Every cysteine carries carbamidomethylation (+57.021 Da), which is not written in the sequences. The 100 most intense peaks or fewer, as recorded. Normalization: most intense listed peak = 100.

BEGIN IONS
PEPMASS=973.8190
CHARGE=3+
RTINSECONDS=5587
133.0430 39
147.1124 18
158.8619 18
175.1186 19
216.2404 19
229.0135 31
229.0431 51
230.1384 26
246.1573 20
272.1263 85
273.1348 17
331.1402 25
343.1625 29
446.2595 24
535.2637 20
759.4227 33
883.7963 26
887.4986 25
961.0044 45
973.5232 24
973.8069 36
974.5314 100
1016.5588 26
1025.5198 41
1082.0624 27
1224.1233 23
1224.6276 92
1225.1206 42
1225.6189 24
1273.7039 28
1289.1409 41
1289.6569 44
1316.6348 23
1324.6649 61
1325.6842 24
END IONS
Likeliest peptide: GDVAEGDLIEHFSQ(deam)FGTVEKAEIIADK
Estimated confidence: 80%
Lower-ranked matches: something unlisted (20%)
Precursor neutral mass: 2918.435 Da
Matched peaks:
  147.1124 y1
  272.1263 b3
  343.1625 b4
  446.2595 y4
  759.4227 y7
  961.0044 y17++
  1016.5588 y9
  1025.5198 y18++
  1082.0624 y19++
  1224.6276 y22++
  1225.1206 y22++ isotope
  1225.6189 y22++ 2nd isotope
  1273.7039 y12
  1289.1409 y23++
  1324.6649 y24++

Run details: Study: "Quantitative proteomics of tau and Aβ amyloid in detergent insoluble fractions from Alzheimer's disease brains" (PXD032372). Material from Homo sapiens was analysed. Sample conditions: material: frontal cortex; clinical group: Alzheimer's disease. The proteins were cleaved with trypsin. Tandem mass spectra were obtained on Orbitrap Eclipse by means of HCD fragmentation.